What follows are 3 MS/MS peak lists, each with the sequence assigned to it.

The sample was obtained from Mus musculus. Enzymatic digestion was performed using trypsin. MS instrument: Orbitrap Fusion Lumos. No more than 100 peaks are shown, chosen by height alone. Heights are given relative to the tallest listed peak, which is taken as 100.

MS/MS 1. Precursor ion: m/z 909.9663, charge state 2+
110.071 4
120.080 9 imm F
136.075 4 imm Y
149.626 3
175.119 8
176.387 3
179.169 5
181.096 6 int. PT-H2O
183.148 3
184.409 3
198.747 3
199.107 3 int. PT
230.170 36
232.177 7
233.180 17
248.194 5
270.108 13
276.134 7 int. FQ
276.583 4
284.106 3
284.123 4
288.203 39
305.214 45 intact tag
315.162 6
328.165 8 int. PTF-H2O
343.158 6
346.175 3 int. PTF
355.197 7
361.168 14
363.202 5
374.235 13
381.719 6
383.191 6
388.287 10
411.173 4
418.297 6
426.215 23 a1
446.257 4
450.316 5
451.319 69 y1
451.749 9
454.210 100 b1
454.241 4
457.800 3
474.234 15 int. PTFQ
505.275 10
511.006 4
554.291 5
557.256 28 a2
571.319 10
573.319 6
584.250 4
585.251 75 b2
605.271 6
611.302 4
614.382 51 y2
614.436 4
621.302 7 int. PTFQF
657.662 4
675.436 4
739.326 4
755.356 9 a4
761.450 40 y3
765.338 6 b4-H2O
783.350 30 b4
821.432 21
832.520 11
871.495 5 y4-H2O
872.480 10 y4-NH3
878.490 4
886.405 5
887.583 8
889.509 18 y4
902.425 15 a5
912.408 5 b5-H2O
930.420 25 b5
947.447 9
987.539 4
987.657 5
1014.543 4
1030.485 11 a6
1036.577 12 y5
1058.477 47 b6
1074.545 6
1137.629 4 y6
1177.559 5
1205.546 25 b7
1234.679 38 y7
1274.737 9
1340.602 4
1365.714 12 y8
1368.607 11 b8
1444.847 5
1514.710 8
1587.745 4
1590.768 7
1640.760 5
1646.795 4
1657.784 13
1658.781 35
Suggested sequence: [+304.2071]-C[+45.9877]MPTFQFYK[+304.2071]
Estimated confidence: fairly high

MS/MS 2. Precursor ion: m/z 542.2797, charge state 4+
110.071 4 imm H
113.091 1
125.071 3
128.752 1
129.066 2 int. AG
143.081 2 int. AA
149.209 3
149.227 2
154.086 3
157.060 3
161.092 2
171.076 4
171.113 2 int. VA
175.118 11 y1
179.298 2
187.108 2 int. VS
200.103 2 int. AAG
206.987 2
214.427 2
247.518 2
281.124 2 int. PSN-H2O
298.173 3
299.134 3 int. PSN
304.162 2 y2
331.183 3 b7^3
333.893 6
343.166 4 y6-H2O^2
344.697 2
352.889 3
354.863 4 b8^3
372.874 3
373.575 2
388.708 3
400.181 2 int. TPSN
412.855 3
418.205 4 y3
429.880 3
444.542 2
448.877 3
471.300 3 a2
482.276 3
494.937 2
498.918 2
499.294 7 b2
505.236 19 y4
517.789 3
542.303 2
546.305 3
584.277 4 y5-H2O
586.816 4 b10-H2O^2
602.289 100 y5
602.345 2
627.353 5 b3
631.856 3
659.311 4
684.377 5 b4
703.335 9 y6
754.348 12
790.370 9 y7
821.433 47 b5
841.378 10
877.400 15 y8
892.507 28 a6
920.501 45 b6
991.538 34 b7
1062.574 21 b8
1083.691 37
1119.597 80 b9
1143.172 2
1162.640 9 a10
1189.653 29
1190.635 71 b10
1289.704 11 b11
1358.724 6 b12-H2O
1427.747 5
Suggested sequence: (tmtpro)-GHQGHVAAGAVSSTPSNER
Estimated confidence: high
PTMs: a TMTpro tag on the N-terminus; Stretches of unproven order: G1-H2

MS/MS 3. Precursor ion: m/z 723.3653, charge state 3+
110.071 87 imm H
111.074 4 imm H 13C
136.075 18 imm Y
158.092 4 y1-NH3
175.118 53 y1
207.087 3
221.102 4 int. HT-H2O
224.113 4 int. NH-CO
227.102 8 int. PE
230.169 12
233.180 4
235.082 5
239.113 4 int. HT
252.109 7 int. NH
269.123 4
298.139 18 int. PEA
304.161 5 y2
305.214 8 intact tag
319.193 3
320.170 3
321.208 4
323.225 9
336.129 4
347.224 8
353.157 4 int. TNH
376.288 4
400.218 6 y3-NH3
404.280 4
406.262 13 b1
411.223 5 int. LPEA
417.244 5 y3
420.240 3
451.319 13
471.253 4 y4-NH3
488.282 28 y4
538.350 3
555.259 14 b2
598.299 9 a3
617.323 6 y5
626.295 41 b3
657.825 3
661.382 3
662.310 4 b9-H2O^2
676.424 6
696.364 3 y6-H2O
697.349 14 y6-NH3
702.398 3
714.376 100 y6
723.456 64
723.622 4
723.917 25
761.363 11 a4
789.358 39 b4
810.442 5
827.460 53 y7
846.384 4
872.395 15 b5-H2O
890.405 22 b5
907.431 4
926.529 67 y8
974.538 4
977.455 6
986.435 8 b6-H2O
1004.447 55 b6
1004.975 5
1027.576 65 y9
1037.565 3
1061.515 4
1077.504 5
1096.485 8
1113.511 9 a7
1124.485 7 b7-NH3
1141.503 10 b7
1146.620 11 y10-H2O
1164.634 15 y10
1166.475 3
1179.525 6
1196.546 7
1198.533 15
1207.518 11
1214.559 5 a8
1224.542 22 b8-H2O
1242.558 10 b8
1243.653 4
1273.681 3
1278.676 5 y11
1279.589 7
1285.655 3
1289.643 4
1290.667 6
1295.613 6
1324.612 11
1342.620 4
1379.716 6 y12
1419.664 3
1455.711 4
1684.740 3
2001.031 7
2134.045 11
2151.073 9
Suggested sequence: [+304.2071]-TC[+45.9877]AYTNHTVLPEALER
Estimated confidence: fairly high